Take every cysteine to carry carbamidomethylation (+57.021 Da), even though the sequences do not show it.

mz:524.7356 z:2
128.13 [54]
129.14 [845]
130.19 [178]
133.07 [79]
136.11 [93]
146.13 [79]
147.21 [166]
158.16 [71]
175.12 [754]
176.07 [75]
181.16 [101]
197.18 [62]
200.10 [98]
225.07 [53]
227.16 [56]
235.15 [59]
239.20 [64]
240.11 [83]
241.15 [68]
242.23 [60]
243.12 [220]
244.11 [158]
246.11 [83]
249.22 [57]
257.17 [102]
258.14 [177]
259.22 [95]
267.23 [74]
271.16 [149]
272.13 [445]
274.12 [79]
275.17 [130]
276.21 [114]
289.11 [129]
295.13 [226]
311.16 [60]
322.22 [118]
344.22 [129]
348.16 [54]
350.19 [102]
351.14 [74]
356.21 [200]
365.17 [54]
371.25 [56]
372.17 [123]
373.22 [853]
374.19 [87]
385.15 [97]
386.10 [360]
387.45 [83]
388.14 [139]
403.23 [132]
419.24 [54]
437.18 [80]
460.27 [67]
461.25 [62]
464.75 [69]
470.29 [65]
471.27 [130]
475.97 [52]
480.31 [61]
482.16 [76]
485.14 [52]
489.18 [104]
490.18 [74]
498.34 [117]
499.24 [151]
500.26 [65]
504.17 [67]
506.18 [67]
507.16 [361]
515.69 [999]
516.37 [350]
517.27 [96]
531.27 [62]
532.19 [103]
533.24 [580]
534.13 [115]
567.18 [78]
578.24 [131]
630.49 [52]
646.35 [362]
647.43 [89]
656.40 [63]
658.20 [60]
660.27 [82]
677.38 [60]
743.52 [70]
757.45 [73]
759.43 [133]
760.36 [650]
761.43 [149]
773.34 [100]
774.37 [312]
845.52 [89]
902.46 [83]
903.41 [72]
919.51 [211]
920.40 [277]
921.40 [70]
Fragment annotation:
515.69,parent-18^2
373.22,y3
175.12,y1
760.36,y6
533.24,y4
272.13,b2-17
646.35,y5
386.10,b3-17
920.40,y7
356.21,y3-17
258.14,y2-18 or y4-18^2
499.24,b4-17
271.16,b2-18
761.43,y6 M+1
403.23,b3
289.11,b2
534.13,y4 M+1
276.21,y2
773.34,b6
385.15,b3-18
647.43,y5 M+1
374.19,y3 M+1
158.16,y1-17
921.40,y7 M+1
500.26,b4-17 M+1
658.20,b5-18
Leading candidate: QCNLCPTR
Match probability: 99%
Chemical formula: C40H69N15O14S2 | Calculated mass: 1047.4590 Da | Mass error: -2.2 ppm | Explained intensity: 47% | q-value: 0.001 | Source protein: SPATS2-like protein (SPATS2L, Q9NUQ6) | Residues: 532-539 | Termini: one end was not made by the enzyme | Order not fixed by the main ion series: none

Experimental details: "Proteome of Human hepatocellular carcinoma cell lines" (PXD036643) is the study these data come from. The sample derives from Homo sapiens. Experimental condition: run type: fraction series; strain: HCCLM3; material: cultured cells; health: hepatocellular carcinoma; medium: DMEM with 10% fetal bovine serum; extract: whole-cell lysate tryptic peptides, high-pH reversed-phase fractionated; fraction: 2. Digestion was done with trypsin. Mass spectrometer: Q Exactive HF. Fragmentation method: HCD. The fragment scans are low resolution (about ±0.5 m/z).